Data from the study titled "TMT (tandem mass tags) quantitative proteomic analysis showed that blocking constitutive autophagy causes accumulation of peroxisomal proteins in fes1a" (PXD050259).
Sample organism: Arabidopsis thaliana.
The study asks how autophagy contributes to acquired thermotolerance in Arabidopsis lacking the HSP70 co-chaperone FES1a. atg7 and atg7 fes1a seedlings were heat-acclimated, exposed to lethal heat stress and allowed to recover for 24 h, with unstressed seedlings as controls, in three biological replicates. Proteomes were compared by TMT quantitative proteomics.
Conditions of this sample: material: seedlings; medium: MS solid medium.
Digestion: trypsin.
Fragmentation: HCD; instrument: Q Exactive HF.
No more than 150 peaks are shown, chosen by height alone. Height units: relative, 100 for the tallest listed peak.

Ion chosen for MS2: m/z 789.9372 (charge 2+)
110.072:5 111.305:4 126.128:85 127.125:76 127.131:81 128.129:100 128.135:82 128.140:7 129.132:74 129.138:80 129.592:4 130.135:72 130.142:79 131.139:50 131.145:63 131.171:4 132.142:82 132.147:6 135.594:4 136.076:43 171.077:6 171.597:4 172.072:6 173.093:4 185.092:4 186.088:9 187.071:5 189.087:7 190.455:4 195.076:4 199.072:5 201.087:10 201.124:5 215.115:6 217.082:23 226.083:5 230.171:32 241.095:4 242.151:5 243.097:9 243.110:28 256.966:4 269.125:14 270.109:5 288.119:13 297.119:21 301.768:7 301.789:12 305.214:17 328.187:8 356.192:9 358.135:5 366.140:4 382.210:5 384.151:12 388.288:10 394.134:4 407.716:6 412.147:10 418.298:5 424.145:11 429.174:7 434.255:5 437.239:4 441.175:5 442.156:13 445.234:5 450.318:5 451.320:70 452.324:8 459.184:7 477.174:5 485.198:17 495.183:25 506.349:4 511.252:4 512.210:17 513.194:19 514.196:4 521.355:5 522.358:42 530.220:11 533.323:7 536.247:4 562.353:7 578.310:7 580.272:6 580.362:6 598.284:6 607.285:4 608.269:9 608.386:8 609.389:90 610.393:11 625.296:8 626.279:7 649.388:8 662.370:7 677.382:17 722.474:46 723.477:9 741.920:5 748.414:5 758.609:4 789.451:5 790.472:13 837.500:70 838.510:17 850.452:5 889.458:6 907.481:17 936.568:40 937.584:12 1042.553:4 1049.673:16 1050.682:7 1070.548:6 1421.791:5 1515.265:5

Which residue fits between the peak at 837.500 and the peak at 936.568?
A residue mass of 99.068, that of valine (V), matches the observed gap of 99.068.

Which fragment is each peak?
451.320: y1+, 522.358: y2+, 609.389: y3+, 722.474: y4+, 837.500: y5+, 936.568: y6+, 217.082: b2+, 288.119: b3+, 459.184: b5+, 530.220: b6+, 199.072: b2-H2O+, 270.109: b3-H2O+, 384.151: b4-H2O+, 441.175: b5-H2O+, 442.156: b5-NH3+, 512.210: b6-H2O+, 513.194: b6-NH3+, 625.296: b7-H2O+, 626.279: b7-NH3+, 189.087: a2+, 172.072: internal NG, 186.088: internal AN, 187.071: internal DA, 201.124: internal IS, 242.151: internal GAL, 243.110: internal ANG, 328.187: internal LVD, 356.192: internal NGAL, 358.135: internal DANG, 305.214: whole tag, 126.128: reporter ion, 127.125: reporter ion, 127.131: reporter ion, 128.129: reporter ion, 128.135: reporter ion, 128.140: reporter ion, 129.132: reporter ion, 129.138: reporter ion, 130.135: reporter ion, 130.142: reporter ion, 131.139: reporter ion, 131.145: reporter ion, 132.142: reporter ion, 132.147: reporter ion, 452.324: y1+ isotope, 514.196: b6-NH3+ isotope, 610.393: y3+ isotope, 723.477: y4+ isotope, 838.510: y5+ isotope

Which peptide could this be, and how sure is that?
TDANGALVDISAK(tmtpro) (confidence 99%)

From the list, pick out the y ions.
y1, y2, y3, y4, y5 and y6.

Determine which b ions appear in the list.
b2, b3, b5 and b6.